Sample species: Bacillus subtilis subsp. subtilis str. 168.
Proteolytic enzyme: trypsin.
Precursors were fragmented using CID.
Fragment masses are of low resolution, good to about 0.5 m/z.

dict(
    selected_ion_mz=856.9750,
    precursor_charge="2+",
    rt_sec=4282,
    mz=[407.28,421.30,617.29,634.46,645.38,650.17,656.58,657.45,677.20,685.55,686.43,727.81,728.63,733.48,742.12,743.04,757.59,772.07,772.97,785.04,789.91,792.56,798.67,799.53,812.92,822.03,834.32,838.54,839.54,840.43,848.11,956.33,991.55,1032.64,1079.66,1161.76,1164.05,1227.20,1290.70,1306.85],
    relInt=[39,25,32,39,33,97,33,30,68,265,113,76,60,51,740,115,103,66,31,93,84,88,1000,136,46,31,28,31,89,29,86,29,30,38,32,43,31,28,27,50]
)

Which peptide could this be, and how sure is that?
* VAHVQVGNNLEHALLV (prob. 0.99)

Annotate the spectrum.
798.67 is b15^2 or y15-H2O^2 | 742.12 is b14^2 | 685.55 is b13^2 | 650.17 is b12^2 | 848.11 is precursor-H2O^2 | 772.07 is y14^2 | 1306.85 is y12 | 407.28 is b4 | 634.46 is b6 | 1032.64 is b10 | 617.29 is b6-NH3 | 1079.66 is y10

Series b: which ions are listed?
b4, b6, b10, b12, b13 and b14.

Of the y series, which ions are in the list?
y10, y12 and y14.

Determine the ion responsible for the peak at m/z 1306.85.
The signal at m/z 1306.85 corresponds to y12, namely the last 12 residues (QVGNNLEHALLV), charge 1+.

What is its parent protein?
Cyclic di-AMP receptor B (darB, O31698), residues 24 to 39.